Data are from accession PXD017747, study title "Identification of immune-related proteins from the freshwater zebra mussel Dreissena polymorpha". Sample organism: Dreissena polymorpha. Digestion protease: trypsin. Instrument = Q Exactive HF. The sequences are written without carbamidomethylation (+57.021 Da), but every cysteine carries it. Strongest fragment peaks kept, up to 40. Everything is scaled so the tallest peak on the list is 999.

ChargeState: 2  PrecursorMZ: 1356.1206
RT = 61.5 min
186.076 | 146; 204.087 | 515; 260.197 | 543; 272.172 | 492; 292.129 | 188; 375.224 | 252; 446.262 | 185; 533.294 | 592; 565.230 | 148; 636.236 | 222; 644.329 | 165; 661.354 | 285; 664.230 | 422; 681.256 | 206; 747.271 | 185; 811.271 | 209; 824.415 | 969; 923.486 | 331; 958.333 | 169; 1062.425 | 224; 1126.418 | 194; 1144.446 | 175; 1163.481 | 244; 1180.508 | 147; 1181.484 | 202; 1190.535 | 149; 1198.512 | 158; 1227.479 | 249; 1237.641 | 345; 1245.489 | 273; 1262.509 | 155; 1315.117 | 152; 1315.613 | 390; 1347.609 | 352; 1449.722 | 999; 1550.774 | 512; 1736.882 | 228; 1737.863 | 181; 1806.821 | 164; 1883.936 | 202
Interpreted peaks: y2+ 260.20; y3+ 375.22; y4+ 446.26; y5+ 533.29; y6+ 661.35; y7+ 824.42; y8+ 923.49; y11+ 1237.64; y13+ 1449.72; y14+ 1550.77; y16+ 1736.88; y17+ 1883.94; b7+ 681.26; b12+ 1262.51; y6-NH3+ 644.33; b7-NH3+ 664.23; b8-NH3+ 811.27; b9-NH3+ 958.33; b11-NH3+ 1144.45; b12-CH4SO+ 1198.51; b12-NH3+ 1245.49; precursor-NH3++ 1347.61; int YQ 292.13
Proposed peptide: QDGGGEHM[Oxidation]FSVTPDNSLVYQSADLK
Confidence in the match: very strong, 99%
Elemental formula: C115H175N31O43S | Theoretical neutral mass: 2710.2181 Da | Share of listed intensity explained: 66% | Backbone bonds with an ion: 13 of 24 | Residues whose order the peaks leave open: Q1-H7, S10-V11, P13-D14, N15-L17, L24-K25